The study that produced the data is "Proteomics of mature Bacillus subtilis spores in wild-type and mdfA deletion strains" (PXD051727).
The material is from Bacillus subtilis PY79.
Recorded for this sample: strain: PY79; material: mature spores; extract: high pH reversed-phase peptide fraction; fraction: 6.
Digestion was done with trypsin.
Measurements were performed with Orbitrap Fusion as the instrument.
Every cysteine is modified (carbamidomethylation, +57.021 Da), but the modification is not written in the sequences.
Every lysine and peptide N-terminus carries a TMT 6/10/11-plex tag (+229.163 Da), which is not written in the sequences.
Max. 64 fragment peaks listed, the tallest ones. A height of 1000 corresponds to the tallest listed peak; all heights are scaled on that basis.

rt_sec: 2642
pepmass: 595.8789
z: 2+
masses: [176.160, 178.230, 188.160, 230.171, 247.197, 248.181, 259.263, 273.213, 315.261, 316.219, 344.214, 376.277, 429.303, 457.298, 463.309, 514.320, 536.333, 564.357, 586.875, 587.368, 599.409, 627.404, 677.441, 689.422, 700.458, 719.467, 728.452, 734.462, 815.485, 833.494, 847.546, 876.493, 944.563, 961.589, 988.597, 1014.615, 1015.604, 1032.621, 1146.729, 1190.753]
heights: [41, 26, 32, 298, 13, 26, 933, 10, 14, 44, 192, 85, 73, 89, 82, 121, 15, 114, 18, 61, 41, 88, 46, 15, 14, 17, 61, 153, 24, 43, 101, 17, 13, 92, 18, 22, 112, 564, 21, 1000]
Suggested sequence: NLGLTSK [near certain]
Backbone bonds with an ion: 6 of 6 | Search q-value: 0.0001 | Protein: Phospho-N-acetylmuramoyl-pentapeptide-transferase (mraY, Q03521) | Residues: 108-114 | Taxon: Bacillus subtilis | Measured neutral mass: 1189.743 Da | Stretches of unproven order: none
Peak identities: 376.277 y1, 463.309 y2, 564.357 y3, 677.441 y4, 734.462 y5, 847.546 y6, 344.214 b1, 457.298 b2, 514.320 b3, 627.404 b4, 728.452 b5, 815.485 b6, 316.219 a1, 429.303 a2, 599.409 a4, 700.458 a5, 586.875 prec-H2O++, 587.368 prec-NH3++, 1190.753 prec, 230.171 whole tag